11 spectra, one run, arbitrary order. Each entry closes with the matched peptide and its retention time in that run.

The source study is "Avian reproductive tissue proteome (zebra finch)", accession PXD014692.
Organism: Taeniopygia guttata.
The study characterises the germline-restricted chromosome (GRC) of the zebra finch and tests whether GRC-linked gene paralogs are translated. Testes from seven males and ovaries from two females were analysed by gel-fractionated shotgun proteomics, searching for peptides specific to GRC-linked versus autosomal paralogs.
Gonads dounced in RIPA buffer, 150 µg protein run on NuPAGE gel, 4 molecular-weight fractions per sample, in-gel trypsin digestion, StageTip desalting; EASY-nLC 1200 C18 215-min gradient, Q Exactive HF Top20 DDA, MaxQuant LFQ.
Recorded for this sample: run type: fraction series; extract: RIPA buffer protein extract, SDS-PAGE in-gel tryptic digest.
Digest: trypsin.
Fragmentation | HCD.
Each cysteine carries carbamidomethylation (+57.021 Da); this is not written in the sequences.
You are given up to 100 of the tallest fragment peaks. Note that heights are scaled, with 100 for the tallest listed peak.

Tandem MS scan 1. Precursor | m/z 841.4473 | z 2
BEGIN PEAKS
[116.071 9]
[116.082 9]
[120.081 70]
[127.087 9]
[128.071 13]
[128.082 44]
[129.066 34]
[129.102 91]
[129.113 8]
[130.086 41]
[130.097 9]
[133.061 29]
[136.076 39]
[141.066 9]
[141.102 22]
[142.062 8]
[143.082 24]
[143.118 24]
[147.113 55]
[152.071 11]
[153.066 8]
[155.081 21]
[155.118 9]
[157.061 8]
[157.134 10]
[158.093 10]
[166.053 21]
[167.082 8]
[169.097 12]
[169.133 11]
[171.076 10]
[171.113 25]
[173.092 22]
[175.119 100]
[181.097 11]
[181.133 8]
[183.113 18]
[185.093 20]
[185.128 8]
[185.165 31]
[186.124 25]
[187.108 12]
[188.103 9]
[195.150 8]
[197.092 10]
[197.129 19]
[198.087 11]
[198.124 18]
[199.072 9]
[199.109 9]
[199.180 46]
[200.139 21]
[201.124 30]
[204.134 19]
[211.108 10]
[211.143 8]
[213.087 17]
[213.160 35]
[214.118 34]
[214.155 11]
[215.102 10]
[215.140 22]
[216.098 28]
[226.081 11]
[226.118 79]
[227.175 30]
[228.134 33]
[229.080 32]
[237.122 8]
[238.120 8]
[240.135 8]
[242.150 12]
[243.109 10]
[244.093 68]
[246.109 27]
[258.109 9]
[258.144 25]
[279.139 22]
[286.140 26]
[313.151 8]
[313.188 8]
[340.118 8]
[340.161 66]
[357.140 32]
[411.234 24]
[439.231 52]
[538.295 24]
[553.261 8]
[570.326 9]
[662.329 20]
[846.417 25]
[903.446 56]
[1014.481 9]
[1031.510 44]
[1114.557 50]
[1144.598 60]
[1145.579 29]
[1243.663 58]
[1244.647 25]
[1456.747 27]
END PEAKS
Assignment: PQNVVLQGPSPWGFR (confidence 99%)
Peak annotations: 120.081 = imm F, 129.113 = imm R, 158.093 = y1-NH3, 175.119 = y1, 198.124 = a2, 226.118 = b2, 313.188 = int. NVV, 340.161 = b3, 411.234 = a4, 439.231 = b4, 538.295 = b5, 662.329 = y5, 846.417 = y7, 903.446 = y8, 1014.481 = y9-NH3, 1031.510 = y9, 1144.598 = y10, 1243.663 = y11, 1456.747 = y13
Recorded at 148.5 min

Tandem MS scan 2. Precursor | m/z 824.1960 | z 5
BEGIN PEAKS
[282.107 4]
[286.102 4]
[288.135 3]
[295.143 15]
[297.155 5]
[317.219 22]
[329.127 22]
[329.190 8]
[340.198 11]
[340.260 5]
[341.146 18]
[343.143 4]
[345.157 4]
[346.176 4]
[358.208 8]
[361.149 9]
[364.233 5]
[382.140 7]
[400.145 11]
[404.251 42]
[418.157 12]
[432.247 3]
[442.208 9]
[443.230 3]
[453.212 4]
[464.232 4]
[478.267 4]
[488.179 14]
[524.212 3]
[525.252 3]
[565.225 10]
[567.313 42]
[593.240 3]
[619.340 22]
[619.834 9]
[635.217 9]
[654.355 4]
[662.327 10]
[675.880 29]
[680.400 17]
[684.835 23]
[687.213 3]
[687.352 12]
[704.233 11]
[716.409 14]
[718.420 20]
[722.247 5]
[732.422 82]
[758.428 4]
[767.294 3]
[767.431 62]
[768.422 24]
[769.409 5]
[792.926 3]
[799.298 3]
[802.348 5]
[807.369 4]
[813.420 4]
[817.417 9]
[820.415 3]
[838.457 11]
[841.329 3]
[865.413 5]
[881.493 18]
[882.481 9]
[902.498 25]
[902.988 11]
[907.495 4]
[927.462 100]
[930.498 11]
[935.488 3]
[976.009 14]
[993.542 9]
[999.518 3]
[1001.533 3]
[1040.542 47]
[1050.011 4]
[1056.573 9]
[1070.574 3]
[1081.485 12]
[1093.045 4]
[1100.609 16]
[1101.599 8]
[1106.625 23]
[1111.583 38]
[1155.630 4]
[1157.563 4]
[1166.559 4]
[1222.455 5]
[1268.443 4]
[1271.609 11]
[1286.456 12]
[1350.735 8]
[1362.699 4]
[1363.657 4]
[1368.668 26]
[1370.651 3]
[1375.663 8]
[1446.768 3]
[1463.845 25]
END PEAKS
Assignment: ATGKPAQYIAVHIIPDQM[Oxidation]M[Oxidation]SFGGSTDPCALCSLYSIGK (confidence 99%)
Peak annotations: 297.155 = int. PAQ, 317.219 = y3, 329.127 = int. PCA, 340.198 = b4-H2O, 341.146 = int. PDQ, 345.157 = int. CAL, 358.208 = b4, 364.233 = int. HII, 382.140 = int. M[Oxidation]SF, 404.251 = y4, 464.232 = y8 2+, 488.179 = int. PDQM[Oxidation], 567.313 = y5, 619.340 = b12 2+, 635.217 = int. PDQM[Oxidation]M[Oxidation], 654.355 = b7, 675.880 = b13 2+, 680.400 = y6, 684.835 = y12 2+, 722.247 = int. PDQM[Oxidation]M[Oxidation]S, 732.422 = b14 2+, 767.431 = y7, 817.417 = b8, 838.457 = b16 2+, 902.498 = b17 2+, 927.462 = y8, 930.498 = b9, 976.009 = b18 2+, 1001.533 = b10, 1040.542 = y9, 1093.045 = b20 2+, 1100.609 = b11, 1111.583 = y10, 1157.563 = b21-H2O 2+, 1166.559 = b21 2+, 1271.609 = y11, 1350.735 = b13, 1368.668 = y12, 1463.845 = b14
Recorded at 180.3 min

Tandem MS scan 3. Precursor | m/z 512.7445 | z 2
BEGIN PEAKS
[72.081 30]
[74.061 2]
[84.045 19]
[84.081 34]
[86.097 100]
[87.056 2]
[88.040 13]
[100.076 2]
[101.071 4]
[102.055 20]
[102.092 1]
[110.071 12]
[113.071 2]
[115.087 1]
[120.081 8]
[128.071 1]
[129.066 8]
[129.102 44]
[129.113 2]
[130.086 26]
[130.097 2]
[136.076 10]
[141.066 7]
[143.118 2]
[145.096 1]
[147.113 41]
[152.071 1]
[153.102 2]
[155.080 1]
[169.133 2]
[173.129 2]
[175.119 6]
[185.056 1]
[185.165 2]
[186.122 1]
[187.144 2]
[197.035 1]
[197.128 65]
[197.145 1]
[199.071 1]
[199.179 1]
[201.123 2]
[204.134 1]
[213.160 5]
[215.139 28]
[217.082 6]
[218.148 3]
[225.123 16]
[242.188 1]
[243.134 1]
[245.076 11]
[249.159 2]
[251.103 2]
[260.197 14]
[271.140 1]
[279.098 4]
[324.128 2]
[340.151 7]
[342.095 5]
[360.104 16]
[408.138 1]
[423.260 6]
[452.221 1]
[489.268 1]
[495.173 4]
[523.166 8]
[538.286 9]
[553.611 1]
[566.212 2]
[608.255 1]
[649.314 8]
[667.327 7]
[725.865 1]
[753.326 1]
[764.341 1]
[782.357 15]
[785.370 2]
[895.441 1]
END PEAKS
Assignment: ELDEDYIK (confidence 99%)
Peak annotations: 84.045 = imm E-H2O, 84.081 = imm K-NH3, 86.097 = imm L/I, 88.040 = imm D, 102.055 = a1, 129.102 = y1-H2O, 130.086 = y1-NH3, 136.076 = imm Y, 147.113 = y1, 215.139 = a2, 217.082 = int. DE-CO, 225.123 = b2-H2O, 242.188 = y2-H2O, 243.134 = b2, 245.076 = int. DE, 251.103 = int. DY-CO, 260.197 = y2, 279.098 = int. DY, 340.151 = b3-H2O, 342.095 = int. DED-H2O, 360.104 = int. DED, 408.138 = int. EDY, 423.260 = y3, 523.166 = int. DEDY, 538.286 = y4, 649.314 = y5-H2O, 667.327 = y5, 764.341 = y6-H2O, 782.357 = y6, 895.441 = y7
Recorded at 50.0 min

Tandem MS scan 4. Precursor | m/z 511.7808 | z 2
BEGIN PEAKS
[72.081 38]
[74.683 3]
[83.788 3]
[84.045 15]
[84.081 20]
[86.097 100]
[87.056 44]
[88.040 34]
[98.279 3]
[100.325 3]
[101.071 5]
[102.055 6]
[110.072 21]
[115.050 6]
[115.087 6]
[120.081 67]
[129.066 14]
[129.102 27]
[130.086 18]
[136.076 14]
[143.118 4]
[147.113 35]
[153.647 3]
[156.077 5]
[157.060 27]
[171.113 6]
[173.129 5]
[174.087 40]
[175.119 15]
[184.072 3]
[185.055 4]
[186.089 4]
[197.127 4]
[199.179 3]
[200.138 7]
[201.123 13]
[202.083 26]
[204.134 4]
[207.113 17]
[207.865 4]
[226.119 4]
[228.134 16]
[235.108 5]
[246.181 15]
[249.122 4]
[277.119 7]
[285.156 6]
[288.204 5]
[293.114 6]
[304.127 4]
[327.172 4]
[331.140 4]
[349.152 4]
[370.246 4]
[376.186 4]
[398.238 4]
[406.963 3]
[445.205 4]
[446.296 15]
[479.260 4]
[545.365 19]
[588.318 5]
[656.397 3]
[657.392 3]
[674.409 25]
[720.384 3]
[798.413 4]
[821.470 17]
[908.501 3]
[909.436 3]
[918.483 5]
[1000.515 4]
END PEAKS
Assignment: NSFEVSLVK (confidence 99%)
Peak annotations: 72.081 = imm V, 84.045 = imm E-H2O, 84.081 = imm K-NH3, 86.097 = imm L/I, 87.056 = a1, 102.055 = imm E, 120.081 = imm F, 129.102 = y1-H2O, 130.086 = y1-NH3, 147.113 = y1, 173.129 = int. SL-CO, 174.087 = a2, 184.072 = b2-H2O, 185.055 = b2-NH3, 201.123 = int. SL, 202.083 = b2, 207.113 = int. SF-CO, 235.108 = int. SF, 246.181 = y2, 249.122 = int. FE-CO, 277.119 = int. FE, 331.140 = b3-H2O, 349.152 = b3, 376.186 = int. FEV, 446.296 = y4, 545.365 = y5, 656.397 = y6-H2O, 657.392 = y6-NH3, 674.409 = y6, 821.470 = y7, 908.501 = y8
Recorded at 83.2 min

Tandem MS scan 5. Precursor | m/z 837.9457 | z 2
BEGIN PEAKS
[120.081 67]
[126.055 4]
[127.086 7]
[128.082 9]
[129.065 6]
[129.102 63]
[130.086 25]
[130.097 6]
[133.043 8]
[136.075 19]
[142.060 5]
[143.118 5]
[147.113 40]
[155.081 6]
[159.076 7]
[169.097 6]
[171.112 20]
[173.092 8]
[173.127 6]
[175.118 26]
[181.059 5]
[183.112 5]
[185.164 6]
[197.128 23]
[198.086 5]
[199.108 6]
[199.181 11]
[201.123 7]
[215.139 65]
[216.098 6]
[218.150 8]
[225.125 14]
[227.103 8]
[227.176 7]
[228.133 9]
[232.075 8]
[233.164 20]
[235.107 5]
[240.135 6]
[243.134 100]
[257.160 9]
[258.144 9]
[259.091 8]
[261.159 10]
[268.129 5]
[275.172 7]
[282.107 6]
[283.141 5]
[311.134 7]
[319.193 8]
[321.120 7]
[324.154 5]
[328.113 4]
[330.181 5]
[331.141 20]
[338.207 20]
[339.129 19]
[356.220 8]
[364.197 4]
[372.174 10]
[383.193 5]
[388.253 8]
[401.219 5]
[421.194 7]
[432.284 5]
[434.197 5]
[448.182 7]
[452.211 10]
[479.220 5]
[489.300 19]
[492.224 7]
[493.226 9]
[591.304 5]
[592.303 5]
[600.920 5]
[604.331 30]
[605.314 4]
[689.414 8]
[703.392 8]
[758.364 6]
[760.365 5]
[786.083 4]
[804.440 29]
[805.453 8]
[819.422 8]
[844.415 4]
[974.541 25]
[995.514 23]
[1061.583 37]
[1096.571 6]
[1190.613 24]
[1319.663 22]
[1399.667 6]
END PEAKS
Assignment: ELLEESGLTVDTLQK (confidence 99%)
Peak annotations: 129.102 = y1-H2O, 130.086 = y1-NH3, 143.118 = int. GL-CO, 147.113 = y1, 171.112 = int. GL, 173.127 = int. TV-CO, 183.112 = int. TV-H2O, 199.181 = int. LL-CO, 201.123 = int. TV, 215.139 = a2, 225.125 = b2-H2O, 227.176 = int. LL, 243.134 = b2, 257.160 = y2-H2O, 258.144 = y2-NH3, 259.091 = int. EE, 275.172 = y2, 338.207 = b3-H2O, 356.220 = b3, 372.174 = int. LEE, 388.253 = y3, 489.300 = y4, 604.331 = y5, 703.392 = y6, 758.364 = b7, 804.440 = y7, 974.541 = y9, 1061.583 = y10, 1190.613 = y11, 1319.663 = y12
Recorded at 126.2 min

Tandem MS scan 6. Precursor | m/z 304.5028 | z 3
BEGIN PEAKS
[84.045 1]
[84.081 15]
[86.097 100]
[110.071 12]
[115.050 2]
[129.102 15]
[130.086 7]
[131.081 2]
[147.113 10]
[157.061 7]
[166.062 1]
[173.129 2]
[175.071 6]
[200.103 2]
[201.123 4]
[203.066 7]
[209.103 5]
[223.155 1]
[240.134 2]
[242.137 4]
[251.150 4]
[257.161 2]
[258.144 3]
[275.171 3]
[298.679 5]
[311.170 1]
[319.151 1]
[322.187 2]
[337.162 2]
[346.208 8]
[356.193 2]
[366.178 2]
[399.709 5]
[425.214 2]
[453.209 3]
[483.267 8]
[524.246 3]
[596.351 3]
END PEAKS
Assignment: LSDLHAQK (confidence 99%)
Peak annotations: 84.045 = imm Q-NH3, 84.081 = imm K-NH3, 86.097 = imm L/I, 110.071 = imm H, 129.102 = y1-H2O, 130.086 = y1-NH3, 147.113 = y1, 173.129 = a2, 175.071 = int. SD-CO, 200.103 = int. AQ, 201.123 = b2, 203.066 = int. SD, 209.103 = int. HA, 223.155 = int. LH-CO, 242.137 = y4 2+, 251.150 = int. LH, 257.161 = y2-H2O, 258.144 = y2-NH3, 275.171 = y2, 298.679 = y5 2+, 322.187 = int. LHA, 337.162 = int. HAQ, 346.208 = y3, 356.193 = y6 2+, 366.178 = int. DLH, 399.709 = y7 2+, 453.209 = int. SDLH, 483.267 = y4, 596.351 = y5
Recorded at 18.4 min

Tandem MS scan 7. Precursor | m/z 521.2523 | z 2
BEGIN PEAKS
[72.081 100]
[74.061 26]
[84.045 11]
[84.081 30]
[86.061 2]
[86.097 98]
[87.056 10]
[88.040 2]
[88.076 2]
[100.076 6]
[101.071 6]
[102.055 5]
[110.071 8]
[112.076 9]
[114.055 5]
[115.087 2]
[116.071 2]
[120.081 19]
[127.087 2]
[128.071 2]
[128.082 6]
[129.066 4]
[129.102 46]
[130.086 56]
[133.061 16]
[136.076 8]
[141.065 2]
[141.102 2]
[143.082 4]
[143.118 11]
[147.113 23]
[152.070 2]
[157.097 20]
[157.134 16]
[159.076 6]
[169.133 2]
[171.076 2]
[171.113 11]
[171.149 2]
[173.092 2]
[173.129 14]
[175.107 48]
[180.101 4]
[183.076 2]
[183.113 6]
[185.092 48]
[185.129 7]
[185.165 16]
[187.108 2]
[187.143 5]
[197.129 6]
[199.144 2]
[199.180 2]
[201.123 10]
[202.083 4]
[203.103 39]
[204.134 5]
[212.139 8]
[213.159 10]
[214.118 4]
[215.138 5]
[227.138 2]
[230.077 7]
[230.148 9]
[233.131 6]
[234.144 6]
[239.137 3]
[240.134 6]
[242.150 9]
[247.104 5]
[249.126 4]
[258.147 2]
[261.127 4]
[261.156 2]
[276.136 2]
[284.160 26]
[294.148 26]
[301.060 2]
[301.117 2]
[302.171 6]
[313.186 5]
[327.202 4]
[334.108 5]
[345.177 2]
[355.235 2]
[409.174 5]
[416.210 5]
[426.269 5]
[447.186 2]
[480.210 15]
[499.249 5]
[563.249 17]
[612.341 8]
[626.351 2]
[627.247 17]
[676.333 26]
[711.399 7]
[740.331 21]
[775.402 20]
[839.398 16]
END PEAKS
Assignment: TTVLM[Oxidation]ADM[Oxidation]K (confidence 99%)
Peak annotations: 72.081 = imm V, 74.061 = a1, 84.081 = imm K-NH3, 86.097 = imm L/I, 88.040 = imm D, 129.102 = y1-H2O, 130.086 = y1-NH3, 147.113 = y1, 173.129 = int. TV-CO, 175.107 = a2, 183.113 = int. TV-H2O, 185.092 = b2-H2O, 185.165 = int. VL-CO, 201.123 = int. TV, 203.103 = b2, 213.159 = int. VL, 230.148 = y2-CH4SO, 233.131 = int. LM[Oxidation]-CO, 261.127 = int. LM[Oxidation], 276.136 = y2-H2O, 284.160 = b3-H2O, 294.148 = y2, 302.171 = b3, 334.108 = int. M[Oxidation]AD, 345.177 = y3-CH4SO, 409.174 = y3, 416.210 = y4-CH4SO, 480.210 = y4, 563.249 = y5-CH4SO, 627.247 = y5, 676.333 = y6-CH4SO, 740.331 = y6, 775.402 = y7-CH4SO, 839.398 = y7
Recorded at 59.2 min

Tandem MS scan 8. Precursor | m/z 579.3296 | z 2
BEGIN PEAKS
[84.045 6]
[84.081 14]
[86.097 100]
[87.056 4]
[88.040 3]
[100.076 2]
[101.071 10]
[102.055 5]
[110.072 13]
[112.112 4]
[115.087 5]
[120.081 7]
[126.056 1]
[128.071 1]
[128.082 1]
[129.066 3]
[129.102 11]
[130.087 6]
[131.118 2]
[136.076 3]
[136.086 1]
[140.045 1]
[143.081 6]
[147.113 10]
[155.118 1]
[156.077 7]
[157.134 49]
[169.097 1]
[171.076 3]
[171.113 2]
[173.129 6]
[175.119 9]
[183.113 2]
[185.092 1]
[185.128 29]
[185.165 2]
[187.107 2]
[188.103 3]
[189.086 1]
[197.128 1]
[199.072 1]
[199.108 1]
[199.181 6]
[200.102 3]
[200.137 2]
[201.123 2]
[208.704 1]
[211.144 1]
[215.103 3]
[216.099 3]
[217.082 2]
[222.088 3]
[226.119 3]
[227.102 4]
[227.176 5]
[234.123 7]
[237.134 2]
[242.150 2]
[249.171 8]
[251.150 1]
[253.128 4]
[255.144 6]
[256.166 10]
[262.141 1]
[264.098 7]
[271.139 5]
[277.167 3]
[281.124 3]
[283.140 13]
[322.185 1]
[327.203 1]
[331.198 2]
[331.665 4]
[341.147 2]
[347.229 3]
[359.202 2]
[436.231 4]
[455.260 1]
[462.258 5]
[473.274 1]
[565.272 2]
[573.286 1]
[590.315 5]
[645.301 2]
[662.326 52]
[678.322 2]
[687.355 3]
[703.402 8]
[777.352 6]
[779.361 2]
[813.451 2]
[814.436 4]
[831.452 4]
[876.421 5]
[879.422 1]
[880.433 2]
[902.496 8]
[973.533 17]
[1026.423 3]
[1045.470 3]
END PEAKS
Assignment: AIAAQLQDSLK (confidence 99%)
Peak annotations: 84.045 = imm Q-NH3, 84.081 = imm K-NH3, 86.097 = imm L/I, 88.040 = imm D, 101.071 = imm Q, 115.087 = int. AA-CO, 129.102 = y1-H2O, 130.087 = y1-NH3, 143.081 = int. AA, 147.113 = y1, 157.134 = a2, 173.129 = int. SL-CO, 183.113 = int. SL-H2O, 185.128 = b2, 200.102 = int. AQ, 201.123 = int. SL, 242.150 = int. QL, 256.166 = b3, 271.139 = int. AAQ, 327.203 = b4, 347.229 = y3, 455.260 = b5, 462.258 = y4, 573.286 = y5-NH3, 590.315 = y5, 703.402 = y6, 813.451 = y7-H2O, 814.436 = y7-NH3, 831.452 = y7, 902.496 = y8, 973.533 = y9
Recorded at 78.7 min

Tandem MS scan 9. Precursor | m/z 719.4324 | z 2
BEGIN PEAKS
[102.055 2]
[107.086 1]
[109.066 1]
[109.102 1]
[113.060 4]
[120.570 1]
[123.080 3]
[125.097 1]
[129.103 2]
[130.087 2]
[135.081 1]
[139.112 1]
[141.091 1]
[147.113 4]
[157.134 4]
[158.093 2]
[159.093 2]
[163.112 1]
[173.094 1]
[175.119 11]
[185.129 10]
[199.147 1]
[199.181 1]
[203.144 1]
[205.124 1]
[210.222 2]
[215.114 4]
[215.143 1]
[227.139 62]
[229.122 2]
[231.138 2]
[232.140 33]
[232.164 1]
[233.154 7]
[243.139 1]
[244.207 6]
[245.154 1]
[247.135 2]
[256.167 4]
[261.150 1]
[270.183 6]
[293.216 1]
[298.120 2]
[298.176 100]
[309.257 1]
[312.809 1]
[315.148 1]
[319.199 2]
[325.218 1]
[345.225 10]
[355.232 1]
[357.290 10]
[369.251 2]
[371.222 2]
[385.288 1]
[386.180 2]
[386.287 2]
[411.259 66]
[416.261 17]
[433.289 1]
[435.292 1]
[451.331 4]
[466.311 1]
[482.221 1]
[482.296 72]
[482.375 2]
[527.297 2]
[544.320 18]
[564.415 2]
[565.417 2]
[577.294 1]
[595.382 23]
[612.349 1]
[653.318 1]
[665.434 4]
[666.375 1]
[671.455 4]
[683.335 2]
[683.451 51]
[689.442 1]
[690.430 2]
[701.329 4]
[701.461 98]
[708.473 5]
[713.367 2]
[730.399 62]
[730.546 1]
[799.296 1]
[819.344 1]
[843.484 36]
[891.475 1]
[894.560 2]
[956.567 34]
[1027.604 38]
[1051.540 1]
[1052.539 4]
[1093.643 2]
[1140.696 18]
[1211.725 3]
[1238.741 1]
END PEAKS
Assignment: [Acetyl]-ALALALLWQALGR (confidence 99%)
Peak annotations: 157.134 = int. LA-CO, 158.093 = y1-NH3, 159.093 = imm W, 175.119 = y1, 185.129 = int. LA, 199.147 = a2, 215.114 = y2-NH3, 227.139 = b2, 232.140 = y2, 256.167 = int. ALA, 270.183 = a3, 298.176 = b3, 315.148 = int. WQ, 345.225 = y3, 369.251 = int. LALA, 386.180 = int. WQA, 411.259 = b4, 416.261 = y4, 482.296 = b5, 527.297 = y5-NH3, 544.320 = y5, 595.382 = b6, 713.367 = y6-NH3, 730.399 = y6, 843.484 = y7, 956.567 = y8, 1027.604 = y9, 1093.643 = b10, 1140.696 = y10, 1211.725 = y11
Recorded at 218.9 min

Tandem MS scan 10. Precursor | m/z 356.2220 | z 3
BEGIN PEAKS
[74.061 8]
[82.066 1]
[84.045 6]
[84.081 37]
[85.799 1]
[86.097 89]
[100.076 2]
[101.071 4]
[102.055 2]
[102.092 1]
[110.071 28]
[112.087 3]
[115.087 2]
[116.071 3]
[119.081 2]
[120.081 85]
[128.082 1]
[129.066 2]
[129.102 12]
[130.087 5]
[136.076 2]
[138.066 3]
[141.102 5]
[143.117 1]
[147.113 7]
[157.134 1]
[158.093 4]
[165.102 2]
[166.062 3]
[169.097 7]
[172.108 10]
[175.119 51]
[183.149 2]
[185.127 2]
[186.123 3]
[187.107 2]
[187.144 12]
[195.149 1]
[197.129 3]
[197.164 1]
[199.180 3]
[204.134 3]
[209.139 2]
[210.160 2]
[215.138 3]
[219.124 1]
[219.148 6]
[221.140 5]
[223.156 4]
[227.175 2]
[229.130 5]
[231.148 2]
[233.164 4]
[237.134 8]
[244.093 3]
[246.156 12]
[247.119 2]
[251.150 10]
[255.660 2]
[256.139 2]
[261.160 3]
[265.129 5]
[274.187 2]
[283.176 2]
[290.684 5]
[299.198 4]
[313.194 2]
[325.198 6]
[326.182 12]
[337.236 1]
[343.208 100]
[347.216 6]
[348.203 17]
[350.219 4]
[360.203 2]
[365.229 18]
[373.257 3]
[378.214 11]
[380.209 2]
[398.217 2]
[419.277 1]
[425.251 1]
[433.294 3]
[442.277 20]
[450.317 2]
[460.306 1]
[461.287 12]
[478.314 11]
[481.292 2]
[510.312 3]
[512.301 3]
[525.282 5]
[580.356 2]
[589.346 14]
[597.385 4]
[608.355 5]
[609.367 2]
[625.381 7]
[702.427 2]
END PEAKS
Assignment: KVHIFVPAR (confidence 99%)
Peak annotations: 84.081 = imm K-NH3, 86.097 = imm L/I, 110.071 = imm H, 112.087 = imm R-NH3, 120.081 = imm F, 141.102 = int. PA-CO, 158.093 = y1-NH3, 169.097 = int. PA, 172.108 = y3 2+, 175.119 = y1, 197.129 = int. VP, 209.139 = int. VH-CO, 210.160 = b2-H2O, 223.156 = int. HI-CO, 229.130 = y2-NH3, 231.148 = b4-NH3 2+, 233.164 = int. IF-CO, 237.134 = int. VH, 246.156 = y2, 251.150 = int. HI, 261.160 = int. IF, 313.194 = b5 2+, 325.198 = y3-H2O, 326.182 = y3-NH3, 337.236 = a3, 343.208 = y3, 347.216 = b3-H2O, 348.203 = b3-NH3, 350.219 = precursor-H2O 3+, 365.229 = b3, 398.217 = int. HIF, 425.251 = y4-NH3, 442.277 = y4, 450.317 = a4, 460.306 = b4-H2O, 461.287 = b4-NH3, 478.314 = b4, 589.346 = y5, 597.385 = a5, 608.355 = b5-NH3, 625.381 = b5, 702.427 = y6
Recorded at 45.0 min

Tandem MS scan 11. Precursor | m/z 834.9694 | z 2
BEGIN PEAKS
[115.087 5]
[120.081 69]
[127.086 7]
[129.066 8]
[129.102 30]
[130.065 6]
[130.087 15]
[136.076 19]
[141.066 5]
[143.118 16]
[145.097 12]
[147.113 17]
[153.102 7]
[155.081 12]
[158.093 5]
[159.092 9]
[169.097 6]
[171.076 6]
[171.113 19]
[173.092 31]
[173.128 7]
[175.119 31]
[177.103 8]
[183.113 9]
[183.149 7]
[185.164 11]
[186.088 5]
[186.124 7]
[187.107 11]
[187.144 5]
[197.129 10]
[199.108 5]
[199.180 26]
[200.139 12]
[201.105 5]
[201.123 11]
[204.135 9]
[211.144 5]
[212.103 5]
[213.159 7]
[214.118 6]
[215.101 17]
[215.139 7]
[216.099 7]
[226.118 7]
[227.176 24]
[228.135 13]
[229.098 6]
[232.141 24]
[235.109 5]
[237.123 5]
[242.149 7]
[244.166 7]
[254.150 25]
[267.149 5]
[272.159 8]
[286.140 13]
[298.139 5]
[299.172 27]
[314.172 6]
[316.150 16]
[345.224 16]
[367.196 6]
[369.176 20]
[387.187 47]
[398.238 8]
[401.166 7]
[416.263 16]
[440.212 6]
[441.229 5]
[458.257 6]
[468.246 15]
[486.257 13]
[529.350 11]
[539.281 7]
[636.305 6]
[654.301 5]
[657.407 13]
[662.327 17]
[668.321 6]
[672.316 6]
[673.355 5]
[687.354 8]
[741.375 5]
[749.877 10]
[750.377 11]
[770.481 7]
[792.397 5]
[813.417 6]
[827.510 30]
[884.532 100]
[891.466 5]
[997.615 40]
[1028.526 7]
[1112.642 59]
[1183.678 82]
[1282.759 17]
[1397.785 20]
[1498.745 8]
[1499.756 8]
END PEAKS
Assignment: ATVDVADLGGLQLALGR (confidence 99%)
Peak annotations: 143.118 = int. VA-CO, 145.097 = a2, 155.081 = b2-H2O, 158.093 = y1-NH3, 171.113 = int. VA, 173.092 = b2, 173.128 = int. TV-CO, 175.119 = y1, 183.113 = int. TV-H2O, 187.107 = int. VD-CO, 201.123 = int. TV, 215.101 = int. VD, 228.135 = int. LGG, 232.141 = y2, 242.149 = int. LQ, 244.166 = a3, 254.150 = b3-H2O, 272.159 = b3, 286.140 = int. DVA, 298.139 = int. TVD-H2O, 299.172 = int. GLQ, 314.172 = int. VDV, 316.150 = int. TVD, 345.224 = y3, 369.176 = b4-H2O, 387.187 = b4, 401.166 = int. DVAD, 416.263 = y4, 458.257 = a5, 468.246 = b5-H2O, 486.257 = b5, 529.350 = y5, 539.281 = b6-H2O, 654.301 = b7-H2O, 657.407 = y6, 672.316 = b7, 770.481 = y7, 827.510 = y8, 884.532 = y9, 997.615 = y10, 1112.642 = y11, 1183.678 = y12, 1282.759 = y13, 1397.785 = y14
Recorded at 183.9 min